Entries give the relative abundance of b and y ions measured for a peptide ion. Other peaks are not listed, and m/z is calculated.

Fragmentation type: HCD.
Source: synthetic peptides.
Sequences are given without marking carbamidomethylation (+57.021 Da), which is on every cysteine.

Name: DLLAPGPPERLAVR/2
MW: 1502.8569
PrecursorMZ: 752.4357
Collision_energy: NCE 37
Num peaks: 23
175.119 68 y1
229.118 99 b2
274.187 4 y2
342.202 57 b3
345.224 5 y3
413.239 9 b4
420.756 1 y7(2+)
458.309 10 y4
469.283 13 y8(2+)
497.793 4 y9(2+)
546.320 89 y10(2+)
581.838 31 y11(2+)
614.410 8 y5
638.380 17 y12(2+)
694.922 100 y13(2+)
840.505 1 y7
937.558 6 y8
994.579 6 y9
1046.563 1 b10
1091.632 40 y10
1162.669 7 y11
1230.684 4 b12
1329.753 11 b13

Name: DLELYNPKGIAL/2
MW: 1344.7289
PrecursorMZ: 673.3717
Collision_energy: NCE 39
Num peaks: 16
132.102 31 y1
203.139 25 y2
229.118 100 b2
358.161 70 b3
373.245 1 y4
471.245 11 b4
501.340 10 y5
598.392 43 y6
634.308 3 b5
712.435 6 y7
748.351 1 b6
875.499 4 y8
988.583 2 y9
1030.520 7 b9
1117.625 1 y10
1143.604 1 b10

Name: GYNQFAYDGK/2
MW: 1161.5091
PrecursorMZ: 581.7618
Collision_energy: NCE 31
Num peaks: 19
147.113 8 y1
204.134 72 y2
221.092 37 b2
277.134 1 y5(2+)
319.161 57 y3
335.135 18 b3
350.669 1 y6(2+)
414.698 1 y7(2+)
463.194 8 b4
471.719 3 y8(2+)
482.225 65 y4
553.251 95 y9(2+)
553.262 95 y5
610.262 4 b5
681.299 2 b6
700.330 100 y6
828.389 20 y7
844.362 1 b7
942.432 49 y8

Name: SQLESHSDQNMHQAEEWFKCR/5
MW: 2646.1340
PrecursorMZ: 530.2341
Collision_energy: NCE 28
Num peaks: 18
175.119 8 y1
216.098 100 b2
305.660 11 y4(2+)
329.182 8 b3
335.150 21 y2
398.700 31 y5(2+)
463.245 59 y3
464.216 7 y10(3+)
563.261 30 y8(2+)
588.596 12 y13(3+)
610.313 57 y4
627.290 35 y9(2+)
655.949 42 y15(3+)
695.820 39 y10(2+)
701.635 23 y16(3+)
730.646 50 y17(3+)
773.660 11 y18(3+)
925.435 9 y6

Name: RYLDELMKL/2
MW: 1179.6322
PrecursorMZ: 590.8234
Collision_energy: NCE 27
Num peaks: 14
132.102 2 y1
260.197 24 y2
391.237 6 y3
395.708 1 b6(2+)
431.241 1 y7(2+)
433.256 1 b3
504.321 2 y4
525.276 2 b8(2+)
548.283 12 b4
633.364 6 y5
677.325 12 b5
790.409 37 b6
921.450 100 b7
1049.545 4 b8

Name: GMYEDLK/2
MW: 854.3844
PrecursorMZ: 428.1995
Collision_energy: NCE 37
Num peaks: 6
147.113 73 y1
189.069 13 b2
260.197 100 y2
375.224 36 y3
504.266 23 y4
667.330 44 y5

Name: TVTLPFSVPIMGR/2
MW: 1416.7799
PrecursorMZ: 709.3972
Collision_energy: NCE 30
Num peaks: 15
175.119 2 y1
201.123 17 b2
232.140 1 y2
302.171 21 b3
363.181 1 y3
415.255 1 b4
502.273 14 y9(2+)
558.815 2 y10(2+)
573.318 19 y5
672.386 4 y6
759.418 11 y7
906.487 7 y8
1003.539 100 y9
1116.623 4 y10
1217.671 11 y11

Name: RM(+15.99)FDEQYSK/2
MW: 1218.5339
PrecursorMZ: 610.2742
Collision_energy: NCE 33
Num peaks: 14
147.113 58 y1
234.145 98 y2
304.144 5 b2
348.145 14 b5(2+)
397.208 39 y3
412.174 5 b6(2+)
451.212 10 b3
525.267 9 y4
566.239 43 b4
654.309 19 y5
695.282 60 b5
823.340 100 b6
986.404 34 b7
1073.436 14 b8

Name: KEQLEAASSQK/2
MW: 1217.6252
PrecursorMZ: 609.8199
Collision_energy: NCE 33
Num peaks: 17
147.113 78 y1
258.145 39 b2
275.171 28 y2
386.203 28 b3
472.738 18 b9(2+)
481.251 41 y9(2+)
499.287 26 b4
520.273 41 y5
591.310 65 y6
699.367 28 b6
720.352 71 y7
770.404 31 b7
833.436 86 y8
944.468 67 b9
961.495 74 y9
1072.527 25 b10
1090.537 100 y10